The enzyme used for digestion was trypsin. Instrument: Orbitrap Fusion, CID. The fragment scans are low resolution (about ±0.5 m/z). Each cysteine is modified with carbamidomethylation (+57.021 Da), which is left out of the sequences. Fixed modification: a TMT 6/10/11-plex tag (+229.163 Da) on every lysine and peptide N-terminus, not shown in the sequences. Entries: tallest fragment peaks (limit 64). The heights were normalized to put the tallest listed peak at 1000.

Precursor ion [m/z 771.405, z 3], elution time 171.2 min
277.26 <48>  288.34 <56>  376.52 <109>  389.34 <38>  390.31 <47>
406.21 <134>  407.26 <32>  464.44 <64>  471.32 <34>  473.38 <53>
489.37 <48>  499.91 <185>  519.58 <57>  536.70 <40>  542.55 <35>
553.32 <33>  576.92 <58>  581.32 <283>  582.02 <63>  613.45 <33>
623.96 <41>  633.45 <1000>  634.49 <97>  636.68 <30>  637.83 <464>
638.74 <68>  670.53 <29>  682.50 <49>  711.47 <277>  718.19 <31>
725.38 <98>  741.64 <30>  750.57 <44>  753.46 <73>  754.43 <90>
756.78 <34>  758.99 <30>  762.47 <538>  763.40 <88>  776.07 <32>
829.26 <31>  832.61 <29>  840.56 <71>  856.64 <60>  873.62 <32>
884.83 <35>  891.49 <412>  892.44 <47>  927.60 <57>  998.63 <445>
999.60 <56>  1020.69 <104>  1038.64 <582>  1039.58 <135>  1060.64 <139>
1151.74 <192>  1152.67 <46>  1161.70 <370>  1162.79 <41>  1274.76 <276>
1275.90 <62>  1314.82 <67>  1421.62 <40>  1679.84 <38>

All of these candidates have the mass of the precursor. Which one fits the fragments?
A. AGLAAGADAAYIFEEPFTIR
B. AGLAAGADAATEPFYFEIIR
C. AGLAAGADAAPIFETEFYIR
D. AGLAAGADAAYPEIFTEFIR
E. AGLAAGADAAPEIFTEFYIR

Option A. Matched ions (b and y): 22 for A, 11 for B, 10 for C, 12 for D and 10 for E.

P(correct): 0.99
Peaks accounted for: {"288.34": "y2", "389.34": "y3", "471.32": "b3", "499.91": "b10 2+", "542.55": "b4", "581.32": "b11 2+", "613.45": "b5", "633.45": "y5", "634.49": "y5 iso1", "637.83": "b12 2+", "670.53": "b6", "711.47": "b13 2+", "741.64": "b7", "762.47": "y6", "763.40": "y6 iso1", "776.07": "b14 2+", "840.56": "b15 2+", "856.64": "b8", "873.62": "y7-H2O", "891.49": "y7", "892.44": "y7 iso1", "927.60": "b9", "998.63": "b10", "999.60": "b10 iso1", "1020.69": "y8-H2O", "1038.64": "y8", "1039.58": "y8 iso1", "1060.64": "b19-H2O 2+", "1151.74": "y9", "1152.67": "y9 iso1", "1161.70": "b11", "1162.79": "b11 iso1", "1274.76": "b12", "1275.90": "b12 iso1", "1314.82": "y10", "1679.84": "b15"}